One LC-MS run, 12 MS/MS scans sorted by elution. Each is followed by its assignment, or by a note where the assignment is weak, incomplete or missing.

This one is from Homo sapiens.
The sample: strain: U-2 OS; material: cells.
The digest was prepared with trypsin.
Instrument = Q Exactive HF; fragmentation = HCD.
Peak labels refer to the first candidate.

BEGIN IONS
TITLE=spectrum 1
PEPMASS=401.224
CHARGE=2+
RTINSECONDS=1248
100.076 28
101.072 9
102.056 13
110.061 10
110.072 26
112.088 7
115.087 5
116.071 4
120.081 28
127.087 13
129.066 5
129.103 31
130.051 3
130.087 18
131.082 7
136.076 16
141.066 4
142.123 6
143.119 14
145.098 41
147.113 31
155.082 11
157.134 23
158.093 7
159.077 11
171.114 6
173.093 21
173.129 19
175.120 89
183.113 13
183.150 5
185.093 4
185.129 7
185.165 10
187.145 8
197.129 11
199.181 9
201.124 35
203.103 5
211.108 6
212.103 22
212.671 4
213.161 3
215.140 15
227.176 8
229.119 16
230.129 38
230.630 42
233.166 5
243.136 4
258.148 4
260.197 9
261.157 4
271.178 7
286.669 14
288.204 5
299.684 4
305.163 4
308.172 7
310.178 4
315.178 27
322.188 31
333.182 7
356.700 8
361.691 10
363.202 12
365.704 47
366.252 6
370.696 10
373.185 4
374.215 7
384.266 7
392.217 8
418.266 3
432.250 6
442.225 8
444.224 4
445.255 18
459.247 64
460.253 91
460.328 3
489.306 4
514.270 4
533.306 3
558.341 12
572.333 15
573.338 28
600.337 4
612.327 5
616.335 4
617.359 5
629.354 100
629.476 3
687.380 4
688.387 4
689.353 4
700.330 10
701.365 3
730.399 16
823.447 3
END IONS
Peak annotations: {"y1 +R": 175.12, "y2 +F": 322.19, "y3 +H": 459.25, "y4 +L": 572.33, "y4++": 286.67, "y5 +G": 629.35, "y5++": 315.18, "y6 +T": 730.40, "y6++": 365.70, "b2 +AT": 173.09, "y1-NH3": 158.09, "y2-NH3": 305.16, "y3-NH3": 442.23, "y5-NH3": 612.33, "y6-H2O++": 356.70, "b2-H2O": 155.08, "b3-H2O": 212.10, "a2": 145.10, "p-H2O++": 392.22, "TG-CO internal": 131.08, "TG-H2O internal": 141.07, "GL-CO internal": 143.12, "TG internal": 159.08, "GL internal": 171.11, "GLH internal": 308.17, "immonium H": 110.07, "immonium R-NH3": 112.09, "immonium F": 120.08}
Putative IDs: {"ATGLHFR": 0.90}
Molecular formula: C36H56N12O9 | Share of listed intensity explained: 45%

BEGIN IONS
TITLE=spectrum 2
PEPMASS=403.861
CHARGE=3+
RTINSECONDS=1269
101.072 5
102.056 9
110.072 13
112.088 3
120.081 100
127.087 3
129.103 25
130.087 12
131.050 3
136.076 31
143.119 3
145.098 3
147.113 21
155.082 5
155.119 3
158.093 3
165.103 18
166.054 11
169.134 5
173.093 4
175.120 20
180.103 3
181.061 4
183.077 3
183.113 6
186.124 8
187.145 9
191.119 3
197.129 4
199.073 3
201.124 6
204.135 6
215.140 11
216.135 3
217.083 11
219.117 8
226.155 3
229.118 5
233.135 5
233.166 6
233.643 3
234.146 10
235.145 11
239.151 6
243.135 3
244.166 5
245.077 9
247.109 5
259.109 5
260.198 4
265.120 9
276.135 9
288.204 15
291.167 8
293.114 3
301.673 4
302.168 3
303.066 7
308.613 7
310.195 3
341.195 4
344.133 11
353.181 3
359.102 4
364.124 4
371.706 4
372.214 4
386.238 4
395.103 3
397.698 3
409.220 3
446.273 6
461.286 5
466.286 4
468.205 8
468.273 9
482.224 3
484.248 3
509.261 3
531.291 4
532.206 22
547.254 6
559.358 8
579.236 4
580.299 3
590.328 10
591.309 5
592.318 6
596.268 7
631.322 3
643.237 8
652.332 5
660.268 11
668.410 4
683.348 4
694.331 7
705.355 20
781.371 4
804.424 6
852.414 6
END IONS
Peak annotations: none
Putative IDs: no reliable match

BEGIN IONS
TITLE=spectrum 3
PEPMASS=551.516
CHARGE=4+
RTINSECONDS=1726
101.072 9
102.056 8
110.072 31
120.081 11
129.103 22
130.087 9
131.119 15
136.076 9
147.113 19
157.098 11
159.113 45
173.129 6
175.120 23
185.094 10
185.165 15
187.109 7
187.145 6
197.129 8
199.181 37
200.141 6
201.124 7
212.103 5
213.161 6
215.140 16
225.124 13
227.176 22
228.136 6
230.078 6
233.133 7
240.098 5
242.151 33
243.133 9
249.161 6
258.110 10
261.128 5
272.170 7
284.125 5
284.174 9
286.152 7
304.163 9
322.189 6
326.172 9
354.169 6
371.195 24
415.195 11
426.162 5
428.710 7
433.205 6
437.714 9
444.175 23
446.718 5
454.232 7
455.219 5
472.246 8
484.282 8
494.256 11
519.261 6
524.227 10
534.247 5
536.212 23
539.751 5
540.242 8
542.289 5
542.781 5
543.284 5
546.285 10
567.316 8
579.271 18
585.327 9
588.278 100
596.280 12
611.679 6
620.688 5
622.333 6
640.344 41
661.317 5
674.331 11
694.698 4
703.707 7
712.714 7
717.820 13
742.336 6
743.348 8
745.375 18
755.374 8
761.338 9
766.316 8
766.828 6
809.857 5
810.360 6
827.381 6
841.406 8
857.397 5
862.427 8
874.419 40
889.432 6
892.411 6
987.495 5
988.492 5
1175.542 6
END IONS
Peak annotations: none
Putative IDs: no reliable match

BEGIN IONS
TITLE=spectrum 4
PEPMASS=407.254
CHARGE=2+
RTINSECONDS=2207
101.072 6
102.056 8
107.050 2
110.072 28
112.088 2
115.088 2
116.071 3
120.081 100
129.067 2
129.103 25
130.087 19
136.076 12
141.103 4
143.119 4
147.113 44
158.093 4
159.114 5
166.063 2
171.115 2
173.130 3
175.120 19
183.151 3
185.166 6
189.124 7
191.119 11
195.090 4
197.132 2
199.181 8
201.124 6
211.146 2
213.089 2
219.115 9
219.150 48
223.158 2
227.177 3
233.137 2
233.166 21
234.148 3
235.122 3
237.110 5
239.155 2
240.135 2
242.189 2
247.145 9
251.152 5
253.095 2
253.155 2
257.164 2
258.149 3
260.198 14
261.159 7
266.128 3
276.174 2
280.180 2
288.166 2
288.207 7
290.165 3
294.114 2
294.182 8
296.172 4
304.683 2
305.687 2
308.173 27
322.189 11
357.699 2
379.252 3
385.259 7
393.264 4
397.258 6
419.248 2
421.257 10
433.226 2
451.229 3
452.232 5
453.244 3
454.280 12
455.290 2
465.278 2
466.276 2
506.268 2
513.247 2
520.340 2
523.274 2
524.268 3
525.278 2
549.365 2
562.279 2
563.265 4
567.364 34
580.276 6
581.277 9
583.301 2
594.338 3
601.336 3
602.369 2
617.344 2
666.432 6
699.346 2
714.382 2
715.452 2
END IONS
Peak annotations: {"y1 +K": 147.11, "y2 +L": 260.20, "y3 +H": 397.26, "y4 +G": 454.28, "y5 +I": 567.36, "y6 +V": 666.43, "b2 +FV": 247.15, "y1-H2O": 129.10, "y1-NH3": 130.09, "y2-H2O": 242.19, "a2": 219.15, "IG-CO internal": 143.12, "IG internal": 171.12, "GH internal": 195.09, "HL-CO internal": 223.16, "HL internal": 251.15, "IGH internal": 308.17, "IGHL internal": 421.26, "immonium H": 110.07, "immonium F": 120.08}
Putative IDs: {"FVIGHLK": 0.95}
Molecular formula: C40H64N10O8 | Share of listed intensity explained: 55%

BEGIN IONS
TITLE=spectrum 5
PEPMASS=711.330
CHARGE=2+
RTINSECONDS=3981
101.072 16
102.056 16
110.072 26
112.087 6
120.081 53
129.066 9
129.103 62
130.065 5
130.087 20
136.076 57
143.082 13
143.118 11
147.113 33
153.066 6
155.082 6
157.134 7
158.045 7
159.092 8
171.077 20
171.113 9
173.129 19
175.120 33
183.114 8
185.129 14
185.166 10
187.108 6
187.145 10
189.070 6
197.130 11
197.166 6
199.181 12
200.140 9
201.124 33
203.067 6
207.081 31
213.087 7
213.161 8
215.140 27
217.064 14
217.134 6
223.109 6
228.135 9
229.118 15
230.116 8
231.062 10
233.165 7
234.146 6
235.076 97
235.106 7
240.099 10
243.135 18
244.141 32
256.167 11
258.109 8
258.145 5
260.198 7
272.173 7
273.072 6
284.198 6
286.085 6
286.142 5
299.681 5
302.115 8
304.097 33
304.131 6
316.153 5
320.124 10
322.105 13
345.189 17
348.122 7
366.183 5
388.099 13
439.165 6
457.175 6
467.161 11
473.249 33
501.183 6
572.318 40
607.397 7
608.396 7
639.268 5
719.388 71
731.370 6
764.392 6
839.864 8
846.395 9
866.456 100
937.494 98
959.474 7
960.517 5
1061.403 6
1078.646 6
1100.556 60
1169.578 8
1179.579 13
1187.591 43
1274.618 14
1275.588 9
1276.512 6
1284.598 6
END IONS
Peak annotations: none
Putative IDs: not identified

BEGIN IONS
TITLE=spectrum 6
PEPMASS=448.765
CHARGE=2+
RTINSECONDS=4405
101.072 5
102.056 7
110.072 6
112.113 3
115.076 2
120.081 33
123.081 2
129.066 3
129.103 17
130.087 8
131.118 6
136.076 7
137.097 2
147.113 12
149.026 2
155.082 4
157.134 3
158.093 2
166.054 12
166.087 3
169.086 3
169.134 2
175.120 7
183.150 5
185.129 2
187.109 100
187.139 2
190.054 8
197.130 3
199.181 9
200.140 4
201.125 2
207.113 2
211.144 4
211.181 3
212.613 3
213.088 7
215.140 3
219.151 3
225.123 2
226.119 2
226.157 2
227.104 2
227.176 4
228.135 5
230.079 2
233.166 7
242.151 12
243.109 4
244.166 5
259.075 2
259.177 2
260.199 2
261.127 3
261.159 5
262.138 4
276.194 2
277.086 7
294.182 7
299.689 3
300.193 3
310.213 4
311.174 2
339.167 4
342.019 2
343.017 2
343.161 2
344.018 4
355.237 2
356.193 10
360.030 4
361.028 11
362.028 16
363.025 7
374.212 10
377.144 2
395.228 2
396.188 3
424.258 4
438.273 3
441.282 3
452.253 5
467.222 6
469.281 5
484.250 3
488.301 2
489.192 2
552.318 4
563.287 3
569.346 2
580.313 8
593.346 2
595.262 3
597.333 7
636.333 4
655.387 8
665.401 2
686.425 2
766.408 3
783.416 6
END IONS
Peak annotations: none
Putative IDs: unknown

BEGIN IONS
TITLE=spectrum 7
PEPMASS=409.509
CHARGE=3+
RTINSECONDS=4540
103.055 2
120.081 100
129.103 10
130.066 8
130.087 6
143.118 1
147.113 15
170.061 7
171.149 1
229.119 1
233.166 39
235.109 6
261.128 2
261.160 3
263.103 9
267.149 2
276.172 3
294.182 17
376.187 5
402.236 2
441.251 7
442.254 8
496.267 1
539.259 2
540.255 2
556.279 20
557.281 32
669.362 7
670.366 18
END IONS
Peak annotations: none
Putative IDs: no confident match

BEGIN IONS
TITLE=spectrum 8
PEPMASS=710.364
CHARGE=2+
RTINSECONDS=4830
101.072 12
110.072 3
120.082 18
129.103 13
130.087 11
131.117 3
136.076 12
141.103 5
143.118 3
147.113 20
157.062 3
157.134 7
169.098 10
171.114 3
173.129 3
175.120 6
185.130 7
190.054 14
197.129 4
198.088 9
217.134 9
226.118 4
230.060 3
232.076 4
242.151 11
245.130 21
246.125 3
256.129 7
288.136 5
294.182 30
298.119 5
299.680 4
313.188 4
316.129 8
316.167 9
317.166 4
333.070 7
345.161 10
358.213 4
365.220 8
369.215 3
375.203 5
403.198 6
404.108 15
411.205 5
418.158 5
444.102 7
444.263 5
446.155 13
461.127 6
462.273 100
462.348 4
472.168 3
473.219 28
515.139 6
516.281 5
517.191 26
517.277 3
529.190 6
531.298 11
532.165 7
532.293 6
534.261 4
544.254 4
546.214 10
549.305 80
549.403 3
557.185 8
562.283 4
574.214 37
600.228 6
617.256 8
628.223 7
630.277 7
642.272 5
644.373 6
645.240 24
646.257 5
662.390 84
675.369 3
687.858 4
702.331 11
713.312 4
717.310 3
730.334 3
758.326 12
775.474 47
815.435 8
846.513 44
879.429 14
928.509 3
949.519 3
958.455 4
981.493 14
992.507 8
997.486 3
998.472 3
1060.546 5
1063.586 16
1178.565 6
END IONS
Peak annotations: none
Putative IDs: unidentified

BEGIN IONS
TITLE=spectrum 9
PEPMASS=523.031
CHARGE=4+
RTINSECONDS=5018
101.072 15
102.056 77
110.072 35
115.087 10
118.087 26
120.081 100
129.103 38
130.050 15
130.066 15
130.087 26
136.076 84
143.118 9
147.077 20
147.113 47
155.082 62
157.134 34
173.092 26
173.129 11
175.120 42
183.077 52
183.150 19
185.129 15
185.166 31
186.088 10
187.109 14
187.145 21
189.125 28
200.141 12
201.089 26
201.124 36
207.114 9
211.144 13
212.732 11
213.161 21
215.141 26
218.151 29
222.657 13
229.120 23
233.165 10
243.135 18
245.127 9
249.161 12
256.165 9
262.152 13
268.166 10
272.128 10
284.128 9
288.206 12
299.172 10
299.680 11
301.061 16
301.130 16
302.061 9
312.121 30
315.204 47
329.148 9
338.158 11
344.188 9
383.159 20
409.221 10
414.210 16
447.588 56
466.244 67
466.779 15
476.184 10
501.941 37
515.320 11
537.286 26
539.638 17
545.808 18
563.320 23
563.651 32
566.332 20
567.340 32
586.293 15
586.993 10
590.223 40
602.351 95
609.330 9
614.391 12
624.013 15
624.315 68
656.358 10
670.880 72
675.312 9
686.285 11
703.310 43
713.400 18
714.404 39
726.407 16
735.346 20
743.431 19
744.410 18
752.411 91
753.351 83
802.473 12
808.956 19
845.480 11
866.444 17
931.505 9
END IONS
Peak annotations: none
Putative IDs: unknown
Seems to contain ions of: NDVM[+15.9949]NLLESAGFSR (3+), giving y1 175.12, y2 262.15, b3 329.15, y3 409.22, y4 466.24, b4 476.18, b5 590.22, b6 703.31, y7 753.35

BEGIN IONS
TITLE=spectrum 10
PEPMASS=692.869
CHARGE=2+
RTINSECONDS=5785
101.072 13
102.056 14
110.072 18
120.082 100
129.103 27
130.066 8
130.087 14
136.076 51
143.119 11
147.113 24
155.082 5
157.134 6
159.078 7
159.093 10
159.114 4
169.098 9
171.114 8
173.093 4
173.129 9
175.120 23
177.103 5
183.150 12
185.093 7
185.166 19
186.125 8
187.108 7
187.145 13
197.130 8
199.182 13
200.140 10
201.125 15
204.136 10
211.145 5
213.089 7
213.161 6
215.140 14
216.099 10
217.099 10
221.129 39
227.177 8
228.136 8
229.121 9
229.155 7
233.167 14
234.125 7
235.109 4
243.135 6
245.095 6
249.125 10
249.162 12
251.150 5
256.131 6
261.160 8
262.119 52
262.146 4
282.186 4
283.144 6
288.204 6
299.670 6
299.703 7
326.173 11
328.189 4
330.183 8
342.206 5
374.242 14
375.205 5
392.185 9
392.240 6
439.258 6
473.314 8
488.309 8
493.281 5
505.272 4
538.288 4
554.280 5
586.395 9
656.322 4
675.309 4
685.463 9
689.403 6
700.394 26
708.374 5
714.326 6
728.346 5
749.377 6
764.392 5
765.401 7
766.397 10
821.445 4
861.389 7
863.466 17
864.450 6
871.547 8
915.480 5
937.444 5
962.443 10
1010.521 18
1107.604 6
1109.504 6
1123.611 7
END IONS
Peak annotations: {"y1 +K": 147.11, "y4 +LID": 488.31, "y6 +PD": 700.39, "y7 +Y": 863.47, "y8 +F": 1010.52, "y9 +I": 1123.61, "b2 +FN": 262.12, "b3 +I": 375.21, "y1-H2O": 129.10, "y1-NH3": 130.09, "b2-NH3": 245.10, "a2": 234.13, "PDL internal": 326.17, "DLI internal": 342.21, "PDLI internal": 439.26, "immonium F": 120.08, "immonium Y": 136.08}
Putative IDs: {"FNIFYPDLIDK": 0.80}
Probably co-isolated: TFYGLHQDFPSVVLVGLGK (3+), giving y2 204.14, b2 249.13, y4 374.24, y5 473.31, y6 586.40, y7 685.46, b8 962.44, b9 1109.50

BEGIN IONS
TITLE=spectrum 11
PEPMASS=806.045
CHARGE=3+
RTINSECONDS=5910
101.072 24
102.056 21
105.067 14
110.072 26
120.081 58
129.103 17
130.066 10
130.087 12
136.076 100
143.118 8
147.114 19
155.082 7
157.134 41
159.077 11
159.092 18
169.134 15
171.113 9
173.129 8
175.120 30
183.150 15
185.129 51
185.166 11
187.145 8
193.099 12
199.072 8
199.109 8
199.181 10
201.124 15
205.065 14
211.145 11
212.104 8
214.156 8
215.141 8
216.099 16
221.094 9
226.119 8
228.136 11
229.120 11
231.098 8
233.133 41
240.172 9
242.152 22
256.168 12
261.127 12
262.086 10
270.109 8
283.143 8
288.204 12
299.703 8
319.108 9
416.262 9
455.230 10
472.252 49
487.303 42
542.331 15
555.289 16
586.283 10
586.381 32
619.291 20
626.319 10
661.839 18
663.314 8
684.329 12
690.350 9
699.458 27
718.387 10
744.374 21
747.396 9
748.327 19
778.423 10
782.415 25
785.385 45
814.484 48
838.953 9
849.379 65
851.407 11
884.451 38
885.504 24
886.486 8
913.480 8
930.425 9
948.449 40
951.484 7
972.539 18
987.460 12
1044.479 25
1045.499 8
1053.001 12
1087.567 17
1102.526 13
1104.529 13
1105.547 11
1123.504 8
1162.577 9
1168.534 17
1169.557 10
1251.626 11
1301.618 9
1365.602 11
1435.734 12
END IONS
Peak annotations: none
Putative IDs: none found
Seems to contain ions of: LAASEAATAISHQAIQILGGM[+15.9949]GYVTEM[+15.9949]PAER (4+), giving y1 175.12, b2 185.13, b3 256.17, y4 472.25, y5 619.29, y6 748.33, y7 849.38, y8 948.45, y10 1168.53, b13 1251.63

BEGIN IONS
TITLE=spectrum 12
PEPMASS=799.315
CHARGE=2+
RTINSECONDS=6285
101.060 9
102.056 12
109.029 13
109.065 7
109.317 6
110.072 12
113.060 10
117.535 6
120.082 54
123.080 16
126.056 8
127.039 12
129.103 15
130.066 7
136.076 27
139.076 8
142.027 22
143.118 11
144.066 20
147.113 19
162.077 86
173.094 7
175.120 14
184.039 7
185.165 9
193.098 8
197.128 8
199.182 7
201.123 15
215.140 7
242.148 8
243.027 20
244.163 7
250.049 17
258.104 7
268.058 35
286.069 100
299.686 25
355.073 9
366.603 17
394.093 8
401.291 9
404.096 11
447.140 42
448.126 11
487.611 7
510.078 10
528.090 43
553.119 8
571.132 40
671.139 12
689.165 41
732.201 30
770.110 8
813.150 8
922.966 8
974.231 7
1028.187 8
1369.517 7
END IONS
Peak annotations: none
Putative IDs: no confident match